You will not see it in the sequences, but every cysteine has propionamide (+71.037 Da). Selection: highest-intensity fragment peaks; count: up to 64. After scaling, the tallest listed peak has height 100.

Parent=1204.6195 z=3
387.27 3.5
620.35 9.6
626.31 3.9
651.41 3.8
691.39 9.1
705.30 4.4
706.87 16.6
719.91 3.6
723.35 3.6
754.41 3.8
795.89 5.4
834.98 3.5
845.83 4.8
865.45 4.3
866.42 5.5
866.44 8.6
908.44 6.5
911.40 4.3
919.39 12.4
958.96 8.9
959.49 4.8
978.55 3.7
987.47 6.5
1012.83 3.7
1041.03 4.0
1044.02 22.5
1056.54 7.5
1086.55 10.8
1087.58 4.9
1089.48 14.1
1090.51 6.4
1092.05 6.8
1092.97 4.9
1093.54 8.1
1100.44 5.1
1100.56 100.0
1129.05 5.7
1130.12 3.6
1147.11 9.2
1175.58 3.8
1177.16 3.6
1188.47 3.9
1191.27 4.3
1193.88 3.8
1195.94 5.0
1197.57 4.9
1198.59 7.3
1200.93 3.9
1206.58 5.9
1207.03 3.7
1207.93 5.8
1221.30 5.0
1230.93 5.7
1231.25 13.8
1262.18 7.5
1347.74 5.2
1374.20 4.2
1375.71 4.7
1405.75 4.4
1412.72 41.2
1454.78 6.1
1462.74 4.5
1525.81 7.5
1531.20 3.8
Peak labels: 705.30 [y5] | 919.39 [y7 +DV] | 1089.48 [y9 +GI] | 1412.72 [y12 +PLL] | 706.87 [y12 2+] | 1525.81 [y13 +I] | 1147.11 [y21 2+] | 1374.20 [y25 2+] | 620.35 [b6] | 691.39 [b7 +A] | 908.44 [b17 2+] | 958.96 [b18 2+ +T] | 987.47 [b19 2+ +G] | 1044.02 [b20 2+ +L] | 1100.56 [b21 2+ +I] | 1262.18 [b24 2+ +PLL] | 754.41 [y13-H2O 2+] | 1092.05 [b21-NH3 2+]
Sequence: GHLQIAACPNQDPLQGTTGLIPLLGIDVWEHAY, probability 0.90
Modified residues: only the fixed ones | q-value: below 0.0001 | Protein: Superoxide dismutase [Mn], mitochondrial (SOD2, P04179) | Residues: 157-189 | Organism: Homo sapiens | Termini: one end was not made by the enzyme | Stretches of unproven order: G1-A6, P9-D12, P13-T17, P22-L24, G25-I26, D27-V28, W29-Y33

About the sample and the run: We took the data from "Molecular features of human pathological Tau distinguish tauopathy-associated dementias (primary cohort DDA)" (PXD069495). Source organism: Homo sapiens. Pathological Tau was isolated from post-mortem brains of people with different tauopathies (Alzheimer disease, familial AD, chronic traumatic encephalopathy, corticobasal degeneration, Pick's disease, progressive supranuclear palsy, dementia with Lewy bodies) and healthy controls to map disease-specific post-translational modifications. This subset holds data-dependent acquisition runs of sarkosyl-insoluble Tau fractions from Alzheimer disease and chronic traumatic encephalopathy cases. Conditions of this sample: material: cerebral cortex; clinical group: chronic traumatic encephalopathy; extract: sarkosyl-insoluble fraction. The digest was prepared with trypsin. Instrument for these spectra: timsTOF Pro.